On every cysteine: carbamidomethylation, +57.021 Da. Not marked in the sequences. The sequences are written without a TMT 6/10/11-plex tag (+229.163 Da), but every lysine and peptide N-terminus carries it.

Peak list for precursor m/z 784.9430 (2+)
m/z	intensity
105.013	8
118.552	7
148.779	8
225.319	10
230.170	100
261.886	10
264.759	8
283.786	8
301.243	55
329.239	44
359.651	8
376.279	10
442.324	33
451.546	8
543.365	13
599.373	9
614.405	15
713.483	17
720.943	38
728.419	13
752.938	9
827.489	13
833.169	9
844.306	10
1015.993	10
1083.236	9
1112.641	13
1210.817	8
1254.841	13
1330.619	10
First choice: VLTAVEM[+15.9949]GM[+15.9949]K
Probability correct: 99%
Error: -0.3 ppm; Bond coverage: 6 of 9; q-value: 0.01; Protein's organism: Homo sapiens; Order not shown by the fragments: E6-M9
Assignments: {"230.170": "cleaved tag", "301.243": "a1", "329.239": "b1", "442.324": "b2", "713.483": "b5", "614.405": "b4", "543.365": "b3", "376.279": "y1"}

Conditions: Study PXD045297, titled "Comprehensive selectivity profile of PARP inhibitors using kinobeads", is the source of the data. The sample material stems from Homo sapiens. Recorded for this sample: material: lysate mix of HEK293, K-562, HepG2 cells and placenta; method: kinobeads pull-down, TMT labelled. Proteolysis was carried out with trypsin.